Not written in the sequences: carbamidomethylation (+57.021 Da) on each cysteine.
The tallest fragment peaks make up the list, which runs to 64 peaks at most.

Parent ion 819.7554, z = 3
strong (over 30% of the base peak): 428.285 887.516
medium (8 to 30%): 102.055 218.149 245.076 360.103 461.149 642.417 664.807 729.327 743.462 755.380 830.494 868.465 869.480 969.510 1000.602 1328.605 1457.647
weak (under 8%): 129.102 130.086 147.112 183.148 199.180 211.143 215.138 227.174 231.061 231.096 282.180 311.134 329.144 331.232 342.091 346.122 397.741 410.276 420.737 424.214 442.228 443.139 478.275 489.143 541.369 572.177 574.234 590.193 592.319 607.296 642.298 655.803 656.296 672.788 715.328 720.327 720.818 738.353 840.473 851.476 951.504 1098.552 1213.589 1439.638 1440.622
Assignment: ILNHNYLTEDDEIGSTTIPLAK (99%)
Elemental formula: C108H173N27O38
Calculated mass: 2456.2435 Da
Precursor error: +0.4 ppm
Matched intensity: 89%
Bonds covered: 19 of 21
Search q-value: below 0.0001
Species: Marchantia polymorpha
Precursor neutral mass: 2456.244 Da
Peak labels:
- y1, 147.112
- y2, 218.149
- y3, 331.232
- y4, 428.285
- y5, 541.369
- y6, 642.417
- y7, 743.462
- y8, 830.494
- y9, 887.516
- y10, 1000.602
- b2, 227.174
- b4, 478.275
- b5, 592.319
- b6, 755.380
- b7, 868.465
- b8, 969.510
- b9, 1098.552
- b10, 1213.589
- b10++, 607.296
- b11, 1328.605
- b11++, 664.807
- b12, 1457.647
- b12++, 729.327
- y1-H2O, 129.102
- y1-NH3, 130.086
- y4-H2O, 410.276
- b6-NH3, 738.353
- b8-H2O, 951.504
- b11-H2O++, 655.803
- b11-NH3++, 656.296
- b12-H2O, 1439.638
- b12-NH3, 1440.622
- b12-H2O++, 720.327
- b12-NH3++, 720.818
- a2, 199.180
- a7, 840.473
- IP-CO internal, 183.148
- IP internal, 211.143
- LT internal, 215.138
- DD internal, 231.061
- TE internal, 231.096
- ED internal, 245.076
- PLA internal, 282.180
- EDD-H2O internal, 342.091
- TED internal, 346.122
- EDD internal, 360.103
- TEDD internal, 461.149
- EDDE internal, 489.143
- immonium E, 102.055

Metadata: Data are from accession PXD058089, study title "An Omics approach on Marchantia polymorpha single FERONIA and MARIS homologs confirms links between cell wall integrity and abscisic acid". In terms of species, the sample is from Marchantia polymorpha. Sample details: run type: fraction series; material: thallus with rhizoids; pooled conditions: Tak-1, Tak-2, Mpfer-1, Mpmri-1; extract: strong cation exchange fractionation; fraction: SCX fraction 8. For digestion, trypsin was used. Note that the data were acquired on Q Exactive Plus with HCD fragmentation.